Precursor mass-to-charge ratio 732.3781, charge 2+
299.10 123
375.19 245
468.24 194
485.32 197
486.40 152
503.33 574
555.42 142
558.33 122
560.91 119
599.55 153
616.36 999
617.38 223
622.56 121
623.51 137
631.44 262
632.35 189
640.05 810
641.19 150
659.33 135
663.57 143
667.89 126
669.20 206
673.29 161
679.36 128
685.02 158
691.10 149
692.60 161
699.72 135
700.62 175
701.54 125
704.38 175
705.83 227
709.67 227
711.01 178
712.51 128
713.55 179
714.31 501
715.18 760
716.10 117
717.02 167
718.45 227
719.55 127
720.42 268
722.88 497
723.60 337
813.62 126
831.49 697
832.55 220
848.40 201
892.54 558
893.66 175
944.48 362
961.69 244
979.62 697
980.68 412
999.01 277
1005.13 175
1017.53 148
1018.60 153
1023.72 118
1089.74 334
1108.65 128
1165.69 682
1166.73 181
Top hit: ANLGESYILQNNK - 0.99
Calculated mass: 1462.7416 Da
Precursor mass error: +0.0 ppm
Share of listed intensity explained: 52%
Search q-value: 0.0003
Observed mass: 1462.742 Da
Assigned peaks: b3+ (299.10) | y3+ (375.19) | b5-NH3+ (468.24) | b5+ (485.32) | y4+ (503.33) | y5+ (616.36) | y5+ M+1 (617.38) | y11++ (640.05) | y6-NH3+ (712.51) | b7-NH3+ (718.45) | b7-NH3+ M+1 (719.55) | precursor-H2O++ (722.88) | b8-NH3+ (831.49) | b8-NH3+ M+1 (832.55) | b8+ (848.40) | y7+ (892.54) | y7+ M+1 (893.66) | y8+ (979.62) | y8+ M+1 (980.68) | b10+ (1089.74) | y9+ (1108.65) | y10+ (1165.69) | y10+ M+1 (1166.73)

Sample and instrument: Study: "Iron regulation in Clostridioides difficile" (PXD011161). Derived from Clostridioides difficile 050-P50-2011. The sample: material: cells (cytoplasmic proteome); genotype: wild type; treatment: high iron; dose: 15 µM iron; time: exponential growth phase; medium: Clostridium difficile minimal medium (CDMM). Protein digestion was performed with trypsin. Instrument: LTQ Orbitrap Elite; fragmentation: CID. Fragment tolerance: 0.5 m/z.